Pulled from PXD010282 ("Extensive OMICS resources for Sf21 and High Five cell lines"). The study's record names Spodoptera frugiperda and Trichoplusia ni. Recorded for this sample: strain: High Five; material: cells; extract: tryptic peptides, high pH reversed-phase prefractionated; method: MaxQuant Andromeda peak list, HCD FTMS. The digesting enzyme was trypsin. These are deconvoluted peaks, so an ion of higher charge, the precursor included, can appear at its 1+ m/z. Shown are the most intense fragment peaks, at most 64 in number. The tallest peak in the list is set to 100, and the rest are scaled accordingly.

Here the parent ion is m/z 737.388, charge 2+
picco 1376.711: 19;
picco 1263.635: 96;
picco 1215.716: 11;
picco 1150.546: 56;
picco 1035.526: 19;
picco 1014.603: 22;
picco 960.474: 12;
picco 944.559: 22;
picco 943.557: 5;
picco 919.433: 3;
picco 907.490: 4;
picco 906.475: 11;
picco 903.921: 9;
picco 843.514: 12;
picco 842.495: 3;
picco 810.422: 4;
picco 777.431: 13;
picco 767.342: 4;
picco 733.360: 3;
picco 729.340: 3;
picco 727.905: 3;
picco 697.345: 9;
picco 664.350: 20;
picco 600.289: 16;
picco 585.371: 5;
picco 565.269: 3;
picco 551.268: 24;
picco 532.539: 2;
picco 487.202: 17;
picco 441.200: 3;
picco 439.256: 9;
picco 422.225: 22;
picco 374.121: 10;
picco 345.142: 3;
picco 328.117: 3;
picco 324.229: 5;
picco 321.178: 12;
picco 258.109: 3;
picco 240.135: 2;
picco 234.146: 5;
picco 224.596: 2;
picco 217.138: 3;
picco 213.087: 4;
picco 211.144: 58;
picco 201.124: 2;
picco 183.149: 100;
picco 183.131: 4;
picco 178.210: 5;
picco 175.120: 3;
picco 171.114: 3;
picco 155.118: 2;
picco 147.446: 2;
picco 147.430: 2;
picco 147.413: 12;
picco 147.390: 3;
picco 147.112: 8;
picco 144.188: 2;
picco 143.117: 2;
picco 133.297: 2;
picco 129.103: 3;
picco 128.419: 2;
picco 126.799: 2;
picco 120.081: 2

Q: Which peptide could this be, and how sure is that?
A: PIIDEELIETSSK
Certainty: very strong

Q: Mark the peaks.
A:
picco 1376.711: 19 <y12>;
picco 1263.635: 96 <y11>;
picco 1215.716: 11 <unknown>;
picco 1150.546: 56 <y10>;
picco 1035.526: 19 <y9>;
picco 1014.603: 22 <unknown>;
picco 960.474: 12 <unknown>;
picco 944.559: 22 <unknown>;
picco 943.557: 5 <unknown>;
picco 919.433: 3 <unknown>;
picco 907.490: 4 <unknown>;
picco 906.475: 11 <y8>;
picco 903.921: 9 <unknown>;
picco 843.514: 12 <unknown>;
picco 842.495: 3 <unknown>;
picco 810.422: 4 <b7>;
picco 777.431: 13 <y7>;
picco 767.342: 4 <unknown>;
picco 733.360: 3 <unknown>;
picco 729.340: 3 <unknown>;
picco 727.905: 3 <unknown>;
picco 697.345: 9 <b6>;
picco 664.350: 20 <y6>;
picco 600.289: 16 <unknown>;
picco 585.371: 5 <unknown>;
picco 565.269: 3 <unknown>;
picco 551.268: 24 <y5>;
picco 532.539: 2 <unknown>;
picco 487.202: 17 <int(IDEE)>;
picco 441.200: 3 <unknown>;
picco 439.256: 9 <b4>;
picco 422.225: 22 <y4>;
picco 374.121: 10 <int(DEE)>;
picco 345.142: 3 <unknown>;
picco 328.117: 3 <unknown>;
picco 324.229: 5 <b3>;
picco 321.178: 12 <y3>;
picco 258.109: 3 <unknown>;
picco 240.135: 2 <unknown>;
picco 234.146: 5 <y2>;
picco 224.596: 2 <unknown>;
picco 217.138: 3 <unknown>;
picco 213.087: 4 <unknown>;
picco 211.144: 58 <b2>;
picco 201.124: 2 <unknown>;
picco 183.149: 100 <a2>;
picco 183.131: 4 <unknown>;
picco 178.210: 5 <unknown>;
picco 175.120: 3 <unknown>;
picco 171.114: 3 <unknown>;
picco 155.118: 2 <unknown>;
picco 147.446: 2 <unknown>;
picco 147.430: 2 <unknown>;
picco 147.413: 12 <unknown>;
picco 147.390: 3 <unknown>;
picco 147.112: 8 <y1>;
picco 144.188: 2 <unknown>;
picco 143.117: 2 <unknown>;
picco 133.297: 2 <unknown>;
picco 129.103: 3 <y1-H2O>;
picco 128.419: 2 <unknown>;
picco 126.799: 2 <unknown>;
picco 120.081: 2 <unknown>

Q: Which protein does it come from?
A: U3 small nucleolar RNA-associated protein 14 homolog B (LOC113507675, A0A7E5WZR5, Trichoplusia ni), residues 538 to 550.

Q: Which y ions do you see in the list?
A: y1, y2, y3, y4, y5, y6, y7, y8, y9, y10, y11 and y12.